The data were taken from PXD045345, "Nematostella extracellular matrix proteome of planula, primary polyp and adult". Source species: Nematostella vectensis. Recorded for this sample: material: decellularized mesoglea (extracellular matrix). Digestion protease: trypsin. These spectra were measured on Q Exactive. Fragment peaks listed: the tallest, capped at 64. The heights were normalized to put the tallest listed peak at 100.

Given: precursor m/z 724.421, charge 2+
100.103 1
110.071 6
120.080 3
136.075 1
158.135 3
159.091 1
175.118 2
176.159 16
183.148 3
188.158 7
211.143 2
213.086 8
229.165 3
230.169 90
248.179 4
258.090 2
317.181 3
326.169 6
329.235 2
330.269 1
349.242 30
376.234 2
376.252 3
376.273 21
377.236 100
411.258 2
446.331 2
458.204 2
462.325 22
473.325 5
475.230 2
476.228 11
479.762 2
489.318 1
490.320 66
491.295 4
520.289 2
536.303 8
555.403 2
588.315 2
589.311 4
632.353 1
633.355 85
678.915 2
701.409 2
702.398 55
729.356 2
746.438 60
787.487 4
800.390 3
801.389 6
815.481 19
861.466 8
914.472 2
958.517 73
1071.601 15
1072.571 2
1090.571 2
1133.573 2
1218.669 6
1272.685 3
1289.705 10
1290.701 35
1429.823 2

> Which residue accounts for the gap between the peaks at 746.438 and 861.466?
Observed 115.028, residue mass 115.027, matched to aspartate (D).

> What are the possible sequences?
1) [TMT6plex]-FLPDLPC[Carbamidomethyl]K[TMT6plex]	secure

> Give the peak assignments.
| m/z | ion |
|---|---|
| 377.236 | b1 |
| 230.169 | tag ion |
| 633.355 | y3 |
| 958.517 | y6 |
| 490.320 | b2 |
| 746.438 | y4 |
| 702.398 | b4 |
| 349.242 | a1 |
| 462.325 | a2 |
| 376.273 | y1 |
| 815.481 | b5 |
| 1071.601 | y7 |
| 213.086 | PD internal |
| 536.303 | y2 |
| 861.466 | y5 |
| 326.169 | LPD internal |
| 787.487 | a5 |
| 183.148 | LP-CO internal |
| 120.080 | imm. F |
| 258.090 | PC[Carbamidomethyl] internal |
| 211.143 | LP internal |
| 479.762 | y6^2+ |
| 1072.571 | b7 |

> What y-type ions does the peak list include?
y1, y2, y3, y4, y5, y6 and y7.